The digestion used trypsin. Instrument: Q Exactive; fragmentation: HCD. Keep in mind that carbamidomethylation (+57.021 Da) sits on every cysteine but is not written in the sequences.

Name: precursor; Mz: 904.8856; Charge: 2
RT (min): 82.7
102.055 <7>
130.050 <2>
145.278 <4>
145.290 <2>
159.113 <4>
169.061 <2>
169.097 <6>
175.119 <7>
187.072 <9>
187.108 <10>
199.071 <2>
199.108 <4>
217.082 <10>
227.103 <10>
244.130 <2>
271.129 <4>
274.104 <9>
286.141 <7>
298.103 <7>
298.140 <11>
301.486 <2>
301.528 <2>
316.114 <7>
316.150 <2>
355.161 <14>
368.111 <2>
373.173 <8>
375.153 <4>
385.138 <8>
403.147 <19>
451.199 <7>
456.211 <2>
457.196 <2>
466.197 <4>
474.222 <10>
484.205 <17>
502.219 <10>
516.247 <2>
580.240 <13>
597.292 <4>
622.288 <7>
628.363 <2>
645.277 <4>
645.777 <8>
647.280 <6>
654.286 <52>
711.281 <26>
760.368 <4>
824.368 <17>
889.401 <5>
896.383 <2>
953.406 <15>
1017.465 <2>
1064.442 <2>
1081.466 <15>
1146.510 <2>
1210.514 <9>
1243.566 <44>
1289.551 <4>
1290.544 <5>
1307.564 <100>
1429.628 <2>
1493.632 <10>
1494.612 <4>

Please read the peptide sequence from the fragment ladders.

Given a precursor m/z of 904.8856 and a charge of 2+, the neutral mass equals 1807.757 Da.

Here is the y series, read from the C-terminus and starting from water plus a proton (19.018):
y1 175.119: +156.101 = R
y3 451.199: +276.080 = possibly E + M(+15.99)
y4 580.240: +129.041 = E
y5 711.281: +131.041 = M
y6 824.368: +113.087 = L/I
y7 953.406: +129.038 = E
y8 1081.466: +128.060 = Q
y9 1210.514: +129.048 = E
y10 1307.564: +97.050 = P
y 1493.632: +186.068 = possibly W, or A + D, or E + G
From the final y ion to the whole peptide (MH+): 315.13 = possibly E + W

We read the b series from the N-terminus, starting from a proton (1.007):
b2 187.108: +186.101 = possibly S + V
b3 316.150: +129.042 = E
b4 373.173: +57.023 = G
b5 502.219: +129.046 = E

Together the steps give [gap 186.101]EGEPEQELME[gap 276.080]R, with each open stretch written as its mass. Each L may be isoleucine.

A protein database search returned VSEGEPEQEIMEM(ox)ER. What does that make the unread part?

186.101: VS, 186.100 by calculation
276.080: M(ox)E, 276.078 by calculation
Total: 1807.760 Da calculated, 1807.757 Da from the precursor.

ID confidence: very strong, 99%
Matched peaks: y1 (175.119) | y3 (451.199) | y4 (580.240) | y5 (711.281) | y6 (824.368) | y7 (953.406) | y8 (1081.466) | y9 (1210.514) | y10 (1307.564) | y10(2+) (654.286) | y12 (1493.632) | b2 (187.108) | b3 (316.150) | b4 (373.173) | b5 (502.219) | y5-CH4SO (647.280) | y6-CH4SO (760.368) | y8-CH4SO (1017.465) | y8-NH3 (1064.442) | y9-CH4SO (1146.510) | y10-CH4SO (1243.566) | y10-H2O (1289.551) | y10-NH3 (1290.544) | y10-CH4SO(2+) (622.288) | y10-H2O(2+) (645.277) | y10-NH3(2+) (645.777) | y12-CH4SO (1429.628) | b2-H2O (169.097) | b3-H2O (298.140) | b4-H2O (355.161) | b5-H2O (484.205) | a2 (159.113) | a5 (474.222) | prec-NH3(2+) (896.383) | int EG-H2O (169.061) | int EG (187.072) | int SE-H2O (199.071) | int EP-CO (199.108) | int SE (217.082) | int EP (227.103) | int SEG (274.104) | int EGE-H2O (298.103) | int EGE (316.114) | int SEGE (403.147) | int PEQEI (597.292) | imm E (102.055)